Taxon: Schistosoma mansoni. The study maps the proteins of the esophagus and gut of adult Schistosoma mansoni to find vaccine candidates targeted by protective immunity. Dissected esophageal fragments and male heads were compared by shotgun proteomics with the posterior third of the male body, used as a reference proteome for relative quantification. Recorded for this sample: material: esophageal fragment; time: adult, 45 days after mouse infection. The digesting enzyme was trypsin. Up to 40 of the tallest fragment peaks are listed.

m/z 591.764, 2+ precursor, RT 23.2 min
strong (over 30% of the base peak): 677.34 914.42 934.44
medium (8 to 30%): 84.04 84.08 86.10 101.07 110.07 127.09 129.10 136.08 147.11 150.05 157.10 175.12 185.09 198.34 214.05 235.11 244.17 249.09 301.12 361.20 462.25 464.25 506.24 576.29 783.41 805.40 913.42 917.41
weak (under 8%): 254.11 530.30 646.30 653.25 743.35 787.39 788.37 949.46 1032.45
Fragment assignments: imm(E-H2O) (84.04) | imm(Q) (101.07) | y1 (175.12) | b2-CH4SO (185.09) | b2 (249.09) | y2 (361.20) | y3 (462.25) | y4 (576.29) | y5 (677.34) | y6-H2O (787.39) | y6-NH3 (788.37) | y6 (805.40) | y7-NH3 (917.41) | y7 (934.44)
Match: TM(+15.99)EQTNTWR
Confidence: very high
Alternative assignments: none found
Elemental formula: C48H75N15O18S | Theoretical neutral mass: 1181.5135 Da | Matched intensity: 48% | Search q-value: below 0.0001